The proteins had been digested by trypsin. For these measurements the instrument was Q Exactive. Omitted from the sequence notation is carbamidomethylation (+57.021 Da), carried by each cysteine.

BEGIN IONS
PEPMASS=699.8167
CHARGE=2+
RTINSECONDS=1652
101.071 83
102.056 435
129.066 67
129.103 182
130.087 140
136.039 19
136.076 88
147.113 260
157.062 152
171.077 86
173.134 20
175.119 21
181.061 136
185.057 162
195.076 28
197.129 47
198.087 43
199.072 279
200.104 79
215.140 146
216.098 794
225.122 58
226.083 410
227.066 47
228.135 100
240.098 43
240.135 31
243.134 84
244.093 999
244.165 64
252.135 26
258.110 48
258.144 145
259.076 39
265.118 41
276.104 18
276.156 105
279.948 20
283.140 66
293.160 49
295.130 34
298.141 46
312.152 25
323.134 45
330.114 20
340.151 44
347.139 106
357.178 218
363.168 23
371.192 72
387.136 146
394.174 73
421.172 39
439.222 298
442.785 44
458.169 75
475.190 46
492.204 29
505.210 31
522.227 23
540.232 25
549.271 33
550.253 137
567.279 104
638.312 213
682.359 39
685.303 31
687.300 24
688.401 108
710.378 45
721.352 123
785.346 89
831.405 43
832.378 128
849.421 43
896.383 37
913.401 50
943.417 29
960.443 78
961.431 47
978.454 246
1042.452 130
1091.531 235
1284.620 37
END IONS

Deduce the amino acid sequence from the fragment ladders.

For precursor m/z 699.8167 and charge 2+: neutral mass 1397.619 Da.

The y-ion series, read from the C-terminus, with a start of 19.018 (water plus a proton):
y1 147.113: +128.095 = K
y2 276.156: +129.043 = E
y3 439.222: +163.066 = Y
y4 567.279: +128.057 = Q
y5 638.312: +71.033 = A
y6 785.346: +147.034 = M(+15.99)
y7 913.401: +128.055 = Q
y8 1042.452: +129.051 = E
The gap from the last y ion to the whole peptide (MH+) is 356.17, which corresponds to residues left unassigned

The b-ion series, read from the N-terminus, with a start of 1.007 (one proton):
b2 244.093: +243.086 = a gap that could be D + Q, or E + N, or G + W
b3 357.178: +113.085 = L/I

The steps fix (243.086 Da)LEQM[Oxidation]AQYEK, where a mass stands for residues that they leave open. I and L are not distinguished.

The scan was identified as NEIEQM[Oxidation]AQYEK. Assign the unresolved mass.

Gap 243.086 -> NE (243.086)
Whole peptide: calculated 1397.613 Da, measured 1397.619.

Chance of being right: 99%
Ion assignments:
mz,ion
101.071,imm. Q
102.056,imm. E
129.103,y1-H2O
130.087,y1-NH3
136.076,imm. Y
147.113,y1
200.104,internal-AQ
215.140,internal-EI-CO
216.098,a2
225.122,internal-EI-H2O
226.083,b2-H2O
227.066,b2-NH3
240.098,internal-EQ-H2O
243.134,internal-EI
244.093,b2
258.110,internal-EQ
258.144,y2-H2O
276.104,internal-QM[Oxidation]
276.156,y2
340.151,b3-NH3
347.139,internal-QM[Oxidation]A
357.178,b3
363.168,internal-AQY
371.192,internal-IEQ
421.172,internal-QYE
439.222,y3
549.271,y4-H2O
550.253,y4-NH3
567.279,y4
638.312,y5
721.352,y6-CH4SO
785.346,y6
896.383,y7-NH3
913.401,y7
978.454,y8-CH4SO
1042.452,y8
1091.531,y9-CH4SO